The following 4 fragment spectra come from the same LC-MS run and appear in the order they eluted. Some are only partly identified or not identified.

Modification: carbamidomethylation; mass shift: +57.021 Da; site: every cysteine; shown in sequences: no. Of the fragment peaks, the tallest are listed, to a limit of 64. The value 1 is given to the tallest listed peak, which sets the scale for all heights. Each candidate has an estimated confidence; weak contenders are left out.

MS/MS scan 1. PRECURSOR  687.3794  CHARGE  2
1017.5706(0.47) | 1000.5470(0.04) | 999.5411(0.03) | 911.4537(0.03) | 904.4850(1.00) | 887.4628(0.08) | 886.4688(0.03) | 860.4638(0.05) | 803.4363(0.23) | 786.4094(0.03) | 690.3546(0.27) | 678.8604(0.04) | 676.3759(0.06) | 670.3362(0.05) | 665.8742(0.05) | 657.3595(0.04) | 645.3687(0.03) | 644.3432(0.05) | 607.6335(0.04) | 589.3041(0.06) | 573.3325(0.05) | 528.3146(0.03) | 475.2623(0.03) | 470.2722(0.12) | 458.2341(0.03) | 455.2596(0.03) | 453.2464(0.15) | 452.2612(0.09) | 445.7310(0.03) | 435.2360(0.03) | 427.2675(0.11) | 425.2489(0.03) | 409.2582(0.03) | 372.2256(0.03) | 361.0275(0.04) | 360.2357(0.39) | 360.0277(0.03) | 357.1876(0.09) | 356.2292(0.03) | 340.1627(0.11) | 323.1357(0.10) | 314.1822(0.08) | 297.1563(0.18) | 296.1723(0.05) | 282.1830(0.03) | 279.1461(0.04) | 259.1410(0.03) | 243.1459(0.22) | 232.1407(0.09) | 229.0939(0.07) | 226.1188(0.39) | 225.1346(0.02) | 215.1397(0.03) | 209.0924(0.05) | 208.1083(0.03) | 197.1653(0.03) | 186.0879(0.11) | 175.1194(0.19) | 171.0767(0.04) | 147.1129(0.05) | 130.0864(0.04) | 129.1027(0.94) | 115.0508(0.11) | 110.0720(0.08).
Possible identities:
1) [Carbamyl]-ANKITITNDKGR: near certain
Matched peaks:
1017.5706(0.47) "y9" | 1000.5470(0.04) "y9-NH3" | 999.5411(0.03) "?" | 911.4537(0.03) "?" | 904.4850(1.00) "y8" | 887.4628(0.08) "y8-NH3" | 886.4688(0.03) "y8-H2O" | 860.4638(0.05) "?" | 803.4363(0.23) "y7" | 786.4094(0.03) "y7-NH3" | 690.3546(0.27) "y6" | 678.8604(0.04) "precursor-NH3²⁺" | 676.3759(0.06) "?" | 670.3362(0.05) "?" | 665.8742(0.05) "?" | 657.3595(0.04) "?" | 645.3687(0.03) "?" | 644.3432(0.05) "?" | 607.6335(0.04) "?" | 589.3041(0.06) "y5" | 573.3325(0.05) "y10²⁺" | 528.3146(0.03) "?" | 475.2623(0.03) "y4" | 470.2722(0.12) "b4" | 458.2341(0.03) "y4-NH3" | 455.2596(0.03) "?" | 453.2464(0.15) "b4-NH3" | 452.2612(0.09) "b4-H2O" | 445.7310(0.03) "?" | 435.2360(0.03) "?" | 427.2675(0.11) "?" | 425.2489(0.03) "?" | 409.2582(0.03) "?" | 372.2256(0.03) "?" | 361.0275(0.04) "?" | 360.2357(0.39) "y3" | 360.0277(0.03) "?" | 357.1876(0.09) "b3" | 356.2292(0.03) "int(NKI)" | 340.1627(0.11) "b3-NH3" | 323.1357(0.10) "?" | 314.1822(0.08) "?" | 297.1563(0.18) "?" | 296.1723(0.05) "?" | 282.1830(0.03) "?" | 279.1461(0.04) "?" | 259.1410(0.03) "?" | 243.1459(0.22) "int(NK)" | 232.1407(0.09) "y2" | 229.0939(0.07) "b2" | 226.1188(0.39) "?" | 225.1346(0.02) "?" | 215.1397(0.03) "int(IT)" | 209.0924(0.05) "?" | 208.1083(0.03) "?" | 197.1653(0.03) "?" | 186.0879(0.11) "?" | 175.1194(0.19) "y1" | 171.0767(0.04) "?" | 147.1129(0.05) "?" | 130.0864(0.04) "?" | 129.1027(0.94) "?" | 115.0508(0.11) "b1" | 110.0720(0.08) "?".

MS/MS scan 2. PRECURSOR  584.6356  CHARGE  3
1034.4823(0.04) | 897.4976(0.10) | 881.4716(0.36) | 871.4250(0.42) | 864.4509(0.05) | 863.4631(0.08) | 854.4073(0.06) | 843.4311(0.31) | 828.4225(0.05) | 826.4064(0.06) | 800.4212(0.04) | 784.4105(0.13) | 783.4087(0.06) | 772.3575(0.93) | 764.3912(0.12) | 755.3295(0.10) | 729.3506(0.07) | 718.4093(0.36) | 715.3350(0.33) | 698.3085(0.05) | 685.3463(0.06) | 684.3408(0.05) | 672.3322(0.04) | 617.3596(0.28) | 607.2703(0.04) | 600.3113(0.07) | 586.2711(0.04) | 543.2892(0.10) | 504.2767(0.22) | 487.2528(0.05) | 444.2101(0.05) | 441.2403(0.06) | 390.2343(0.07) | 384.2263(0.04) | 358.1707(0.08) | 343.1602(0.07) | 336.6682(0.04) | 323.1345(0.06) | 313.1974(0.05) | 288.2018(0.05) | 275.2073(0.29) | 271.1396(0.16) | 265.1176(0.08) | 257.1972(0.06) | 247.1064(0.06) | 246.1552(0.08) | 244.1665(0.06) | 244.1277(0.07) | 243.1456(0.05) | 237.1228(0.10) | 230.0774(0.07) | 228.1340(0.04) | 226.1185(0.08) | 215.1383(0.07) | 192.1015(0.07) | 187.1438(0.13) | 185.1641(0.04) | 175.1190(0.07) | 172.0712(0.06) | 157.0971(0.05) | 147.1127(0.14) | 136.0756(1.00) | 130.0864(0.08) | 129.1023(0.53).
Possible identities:
1) [Carbamyl]-LRTEGDGVYTLNDKK: near certain
Matched peaks:
1034.4823(0.04) "b9" | 897.4976(0.10) "?" | 881.4716(0.36) "y7" | 871.4250(0.42) "b8" | 864.4509(0.05) "y7-NH3" | 863.4631(0.08) "y7-H2O" | 854.4073(0.06) "b8-NH3" | 843.4311(0.31) "a8" | 828.4225(0.05) "?" | 826.4064(0.06) "?" | 800.4212(0.04) "?" | 784.4105(0.13) "?" | 783.4087(0.06) "?" | 772.3575(0.93) "b7" | 764.3912(0.12) "?" | 755.3295(0.10) "b7-NH3" | 729.3506(0.07) "?" | 718.4093(0.36) "y6" | 715.3350(0.33) "b6" | 698.3085(0.05) "b6-NH3" | 685.3463(0.06) "?" | 684.3408(0.05) "?" | 672.3322(0.04) "?" | 617.3596(0.28) "y5" | 607.2703(0.04) "?" | 600.3113(0.07) "b5" | 586.2711(0.04) "?" | 543.2892(0.10) "b4" | 504.2767(0.22) "y4" | 487.2528(0.05) "y4-NH3" | 444.2101(0.05) "int(TLND)" | 441.2403(0.06) "y7²⁺" | 390.2343(0.07) "y3" | 384.2263(0.04) "?" | 358.1707(0.08) "b6²⁺" | 343.1602(0.07) "int(LND)" | 336.6682(0.04) "?" | 323.1345(0.06) "?" | 313.1974(0.05) "b2" | 288.2018(0.05) "?" | 275.2073(0.29) "y2" | 271.1396(0.16) "?" | 265.1176(0.08) "int(YT)" | 257.1972(0.06) "y2-H2O" | 247.1064(0.06) "int(YT-H2O)" | 246.1552(0.08) "?" | 244.1665(0.06) "?" | 244.1277(0.07) "y4-NH3²⁺" | 243.1456(0.05) "?" | 237.1228(0.10) "int(YT-CO)" | 230.0774(0.07) "int(ND)" | 228.1340(0.04) "int(LN)" | 226.1185(0.08) "?" | 215.1383(0.07) "int(TL)" | 192.1015(0.07) "?" | 187.1438(0.13) "int(TL-CO)" | 185.1641(0.04) "?" | 175.1190(0.07) "?" | 172.0712(0.06) "?" | 157.0971(0.05) "b1" | 147.1127(0.14) "y1" | 136.0756(1.00) "immonium Y" | 130.0864(0.08) "y1-NH3" | 129.1023(0.53) "a1".

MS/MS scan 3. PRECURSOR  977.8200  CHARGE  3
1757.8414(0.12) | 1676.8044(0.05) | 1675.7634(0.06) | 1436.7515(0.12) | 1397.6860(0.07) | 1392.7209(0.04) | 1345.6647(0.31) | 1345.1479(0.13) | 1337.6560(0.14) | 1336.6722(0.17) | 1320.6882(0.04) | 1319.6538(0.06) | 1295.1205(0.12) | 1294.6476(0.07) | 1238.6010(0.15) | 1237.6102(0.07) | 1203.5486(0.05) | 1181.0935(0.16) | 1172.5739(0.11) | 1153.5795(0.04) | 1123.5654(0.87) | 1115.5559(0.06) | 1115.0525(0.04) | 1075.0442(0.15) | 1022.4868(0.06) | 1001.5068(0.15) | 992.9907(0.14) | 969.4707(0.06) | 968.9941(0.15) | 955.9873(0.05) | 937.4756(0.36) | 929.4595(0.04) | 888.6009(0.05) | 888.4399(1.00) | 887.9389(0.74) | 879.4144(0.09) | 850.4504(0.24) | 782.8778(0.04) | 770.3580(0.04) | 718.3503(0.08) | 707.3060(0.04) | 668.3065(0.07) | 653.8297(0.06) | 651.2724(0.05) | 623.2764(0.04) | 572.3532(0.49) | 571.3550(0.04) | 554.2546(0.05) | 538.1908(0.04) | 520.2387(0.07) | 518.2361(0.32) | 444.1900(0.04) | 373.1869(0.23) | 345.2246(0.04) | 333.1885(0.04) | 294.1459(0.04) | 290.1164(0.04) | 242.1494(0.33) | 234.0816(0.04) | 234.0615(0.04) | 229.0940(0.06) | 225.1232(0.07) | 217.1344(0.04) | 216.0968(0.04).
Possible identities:
1) IQTNNNPFQVPIEEQRGDYDLNAVR picked at isotope +1: very likely
Matched peaks:
1757.8414(0.12) "y15-NH3" | 1676.8044(0.05) "?" | 1675.7634(0.06) "?" | 1436.7515(0.12) "?" | 1397.6860(0.07) "?" | 1392.7209(0.04) "?" | 1345.6647(0.31) "?" | 1345.1479(0.13) "y23²⁺" | 1337.6560(0.14) "?" | 1336.6722(0.17) "?" | 1320.6882(0.04) "?" | 1319.6538(0.06) "?" | 1295.1205(0.12) "?" | 1294.6476(0.07) "y22²⁺" | 1238.6010(0.15) "?" | 1237.6102(0.07) "y21²⁺" | 1203.5486(0.05) "?" | 1181.0935(0.16) "?" | 1172.5739(0.11) "?" | 1153.5795(0.04) "?" | 1123.5654(0.87) "y19²⁺" | 1115.5559(0.06) "y19-NH3²⁺ iso1" | 1115.0525(0.04) "y19-NH3²⁺" | 1075.0442(0.15) "y18²⁺" | 1022.4868(0.06) "y9" | 1001.5068(0.15) "y17²⁺" | 992.9907(0.14) "y17-NH3²⁺" | 969.4707(0.06) "?" | 968.9941(0.15) "?" | 955.9873(0.05) "?" | 937.4756(0.36) "y16²⁺" | 929.4595(0.04) "b8" | 888.6009(0.05) "?" | 888.4399(1.00) "y15²⁺ iso1" | 887.9389(0.74) "y15²⁺" | 879.4144(0.09) "y15-NH3²⁺" | 850.4504(0.24) "y7" | 782.8778(0.04) "y13²⁺" | 770.3580(0.04) "?" | 718.3503(0.08) "y12²⁺" | 707.3060(0.04) "?" | 668.3065(0.07) "b6-NH3" | 653.8297(0.06) "y11²⁺" | 651.2724(0.05) "?" | 623.2764(0.04) "?" | 572.3532(0.49) "y5" | 571.3550(0.04) "?" | 554.2546(0.05) "b5-NH3" | 538.1908(0.04) "?" | 520.2387(0.07) "?" | 518.2361(0.32) "?" | 444.1900(0.04) "?" | 373.1869(0.23) "int(PFQ)" | 345.2246(0.04) "y3" | 333.1885(0.04) "?" | 294.1459(0.04) "?" | 290.1164(0.04) "?" | 242.1494(0.33) "b2" | 234.0816(0.04) "?" | 234.0615(0.04) "?" | 229.0940(0.06) "int(NN)" | 225.1232(0.07) "b2-NH3" | 217.1344(0.04) "?" | 216.0968(0.04) "int(TN)".

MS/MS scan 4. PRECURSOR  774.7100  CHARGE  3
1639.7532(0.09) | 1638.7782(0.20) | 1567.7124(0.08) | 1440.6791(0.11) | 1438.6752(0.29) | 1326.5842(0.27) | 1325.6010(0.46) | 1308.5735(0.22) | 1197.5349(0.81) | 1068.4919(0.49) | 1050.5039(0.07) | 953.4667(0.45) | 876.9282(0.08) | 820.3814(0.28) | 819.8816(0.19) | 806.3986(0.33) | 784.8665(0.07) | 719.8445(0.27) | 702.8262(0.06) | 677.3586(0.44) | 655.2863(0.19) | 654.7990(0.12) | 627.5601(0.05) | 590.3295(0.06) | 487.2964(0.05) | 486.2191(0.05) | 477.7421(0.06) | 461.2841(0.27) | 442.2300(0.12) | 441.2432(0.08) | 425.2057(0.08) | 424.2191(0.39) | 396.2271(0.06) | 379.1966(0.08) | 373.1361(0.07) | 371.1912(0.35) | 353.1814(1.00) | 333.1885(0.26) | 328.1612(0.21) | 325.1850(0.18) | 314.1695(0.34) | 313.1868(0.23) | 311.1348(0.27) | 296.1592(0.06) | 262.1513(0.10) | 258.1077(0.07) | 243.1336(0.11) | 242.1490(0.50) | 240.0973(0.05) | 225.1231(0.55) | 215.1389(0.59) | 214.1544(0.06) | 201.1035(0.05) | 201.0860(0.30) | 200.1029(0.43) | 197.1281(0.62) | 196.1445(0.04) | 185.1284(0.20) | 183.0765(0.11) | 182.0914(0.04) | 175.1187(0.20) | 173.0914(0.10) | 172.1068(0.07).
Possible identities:
1) ELQAQ[Deamidated]IAELQEDFESEKASR: toss-up
2) ELQAQIAELQEDFESEKASR picked at isotope +1: long shot
Matched peaks, taking the likeliest candidate:
1639.7532(0.09) "?" | 1638.7782(0.20) "y14" | 1567.7124(0.08) "y13" | 1440.6791(0.11) "?" | 1438.6752(0.29) "y12" | 1326.5842(0.27) "?" | 1325.6010(0.46) "y11" | 1308.5735(0.22) "y11-NH3" | 1197.5349(0.81) "y10" | 1068.4919(0.49) "y9" | 1050.5039(0.07) "?" | 953.4667(0.45) "y8" | 876.9282(0.08) "?" | 820.3814(0.28) "y14²⁺ iso1" | 819.8816(0.19) "y14²⁺" | 806.3986(0.33) "y7" | 784.8665(0.07) "?" | 719.8445(0.27) "y12²⁺" | 702.8262(0.06) "?" | 677.3586(0.44) "y6" | 655.2863(0.19) "?" | 654.7990(0.12) "?" | 627.5601(0.05) "?" | 590.3295(0.06) "y5" | 487.2964(0.05) "?" | 486.2191(0.05) "int(LQED)" | 477.7421(0.06) "?" | 461.2841(0.27) "y4" | 442.2300(0.12) "b4" | 441.2432(0.08) "?" | 425.2057(0.08) "b4-NH3" | 424.2191(0.39) "b4-H2O" | 396.2271(0.06) "?" | 379.1966(0.08) "?" | 373.1361(0.07) "int(QED)" | 371.1912(0.35) "b3" | 353.1814(1.00) "b3-H2O" | 333.1885(0.26) "y3" | 328.1612(0.21) "?" | 325.1850(0.18) "?" | 314.1695(0.34) "int(AQ[Deamidated]I)" | 313.1868(0.23) "int(LQA)" | 311.1348(0.27) "?" | 296.1592(0.06) "?" | 262.1513(0.10) "y2" | 258.1077(0.07) "int(QE)" | 243.1336(0.11) "b2" | 242.1490(0.50) "int(LQ)" | 240.0973(0.05) "int(QE-H2O)" | 225.1231(0.55) "b2-H2O" | 215.1389(0.59) "a2" | 214.1544(0.06) "int(LQ-CO)" | 201.1035(0.05) "?" | 201.0860(0.30) "int(AQ[Deamidated])" | 200.1029(0.43) "int(QA)" | 197.1281(0.62) "?" | 196.1445(0.04) "?" | 185.1284(0.20) "int(IA)" | 183.0765(0.11) "?" | 182.0914(0.04) "?" | 175.1187(0.20) "y1" | 173.0914(0.10) "int(AQ[Deamidated]-CO)" | 172.1068(0.07) "int(QA-CO)".

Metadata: The specimen is from Homo sapiens. Sample details: material: lung tissue; clinical group: lung squamous cell carcinoma tumor; method: label-free LC-MS/MS, Q Exactive, basic reversed-phase fractionation; fraction: bRPLC fraction 07. The peptides come from proteins digested with trypsin. Fragmented using HCD.